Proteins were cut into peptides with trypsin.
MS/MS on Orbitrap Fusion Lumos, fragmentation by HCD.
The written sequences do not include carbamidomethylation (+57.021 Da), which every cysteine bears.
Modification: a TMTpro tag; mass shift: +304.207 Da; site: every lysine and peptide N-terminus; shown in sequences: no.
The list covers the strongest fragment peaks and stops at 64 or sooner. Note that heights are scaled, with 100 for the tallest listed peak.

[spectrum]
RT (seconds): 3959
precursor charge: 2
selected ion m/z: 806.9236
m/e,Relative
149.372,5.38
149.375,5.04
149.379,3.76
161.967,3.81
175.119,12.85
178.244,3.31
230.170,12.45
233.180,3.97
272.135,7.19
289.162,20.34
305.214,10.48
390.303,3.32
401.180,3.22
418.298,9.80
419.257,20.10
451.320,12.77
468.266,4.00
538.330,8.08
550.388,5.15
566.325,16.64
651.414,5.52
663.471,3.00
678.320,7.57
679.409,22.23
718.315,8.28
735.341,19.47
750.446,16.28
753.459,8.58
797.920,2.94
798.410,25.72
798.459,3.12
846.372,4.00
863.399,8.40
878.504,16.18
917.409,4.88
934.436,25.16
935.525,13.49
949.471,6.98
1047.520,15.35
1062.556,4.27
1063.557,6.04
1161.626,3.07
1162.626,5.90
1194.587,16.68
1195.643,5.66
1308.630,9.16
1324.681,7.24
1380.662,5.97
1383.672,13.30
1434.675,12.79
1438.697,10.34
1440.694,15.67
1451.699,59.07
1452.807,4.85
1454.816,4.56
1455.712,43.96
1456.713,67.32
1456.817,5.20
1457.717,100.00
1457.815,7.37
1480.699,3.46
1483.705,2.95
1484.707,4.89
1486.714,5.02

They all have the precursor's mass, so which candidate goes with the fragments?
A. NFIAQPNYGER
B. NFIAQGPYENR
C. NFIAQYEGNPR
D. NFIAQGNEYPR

Option B. b and y ions matched in the spectrum: 11 for A, 16 for B, 11 for C and 13 for D.

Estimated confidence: firm
Peak labels: {"175.12": "y(1)", "272.14": "y(2)-NH3", "289.16": "y(2)", "305.21": "cleaved tag", "401.18": "y(3)-NH3", "419.26": "b(1)", "538.33": "a(2)", "566.33": "b(2)", "651.41": "a(3)", "678.32": "y(5)", "679.41": "b(3)", "718.32": "y(6)-NH3", "735.34": "y(6)", "750.45": "b(4)", "797.92": "p-H2O++", "798.41": "p-NH3++", "846.37": "y(7)-NH3", "863.40": "y(7)", "878.50": "b(5)", "917.41": "y(8)-NH3", "934.44": "y(8)", "935.53": "b(6)", "1047.52": "y(9)", "1194.59": "y(10)", "1195.64": "b(8)", "1324.68": "b(9)"}
Probable co-eluting peptide: ICNQEIVK (2+), giving y(1) 451.32, y(2) 550.39, y(3) 663.47, b(5) 949.47, b(6) 1062.56, b(7) 1161.63